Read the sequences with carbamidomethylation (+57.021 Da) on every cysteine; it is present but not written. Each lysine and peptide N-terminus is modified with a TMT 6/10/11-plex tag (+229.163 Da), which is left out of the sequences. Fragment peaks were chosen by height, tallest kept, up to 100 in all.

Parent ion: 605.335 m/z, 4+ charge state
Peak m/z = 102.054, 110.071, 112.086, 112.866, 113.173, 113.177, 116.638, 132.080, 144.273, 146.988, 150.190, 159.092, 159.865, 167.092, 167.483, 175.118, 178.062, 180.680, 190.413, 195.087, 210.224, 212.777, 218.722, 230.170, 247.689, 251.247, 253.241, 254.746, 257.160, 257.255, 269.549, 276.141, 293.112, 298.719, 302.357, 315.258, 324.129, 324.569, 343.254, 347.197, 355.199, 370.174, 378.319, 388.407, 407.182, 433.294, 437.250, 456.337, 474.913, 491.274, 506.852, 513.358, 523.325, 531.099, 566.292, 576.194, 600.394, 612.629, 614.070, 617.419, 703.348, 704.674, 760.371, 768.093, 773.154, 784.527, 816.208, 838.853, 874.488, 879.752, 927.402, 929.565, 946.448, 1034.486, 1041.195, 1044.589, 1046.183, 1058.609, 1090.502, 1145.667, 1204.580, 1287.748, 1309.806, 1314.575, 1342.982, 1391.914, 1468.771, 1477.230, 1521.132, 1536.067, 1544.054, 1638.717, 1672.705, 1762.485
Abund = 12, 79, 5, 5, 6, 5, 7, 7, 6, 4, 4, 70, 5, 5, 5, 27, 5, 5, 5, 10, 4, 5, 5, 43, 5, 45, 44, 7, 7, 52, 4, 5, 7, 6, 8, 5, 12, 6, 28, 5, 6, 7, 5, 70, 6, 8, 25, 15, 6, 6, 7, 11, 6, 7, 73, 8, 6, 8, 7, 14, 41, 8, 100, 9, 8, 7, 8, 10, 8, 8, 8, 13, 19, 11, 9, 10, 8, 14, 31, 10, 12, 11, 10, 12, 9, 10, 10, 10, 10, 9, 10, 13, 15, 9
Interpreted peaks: 175.12 -> y1; 437.25 -> y3; 566.29 -> y4; 703.35 -> y5; 760.37 -> y6; 946.45 -> y7; 1090.50 -> y9; 343.25 -> b1; 456.34 -> b2; 513.36 -> b3; 600.39 -> b4; 257.16 -> y2-NH3; 315.26 -> a1; 324.13 -> internal GHE; 102.05 -> immonium E; 110.07 -> immonium H; 112.09 -> immonium R-NH3; 159.09 -> immonium W; 230.17 -> whole tag
Best match: ILGSKEEIGSWGHEYVR
Confidence in the match: 99%
Elemental formula: C104[13C]8H174N26[15N]2O31
Share of listed intensity explained: 45%
Bonds covered: 11 of 16
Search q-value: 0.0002
Organism: Mytilus galloprovincialis
Order not shown by the fragments: K5-I8, G9-S10, Y15-V16

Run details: The sample was prepared from Mytilus galloprovincialis. The sample: run type: fraction series; material: gills; mixed conditions: control, solvent control (acetone) and TDCPP 10 µg/L at 7 and 28 days; extract: high pH reversed-phase peptide fraction; fraction: fraction 7. enzyme=trypsin. Analysis was carried out on LTQ Orbitrap Elite.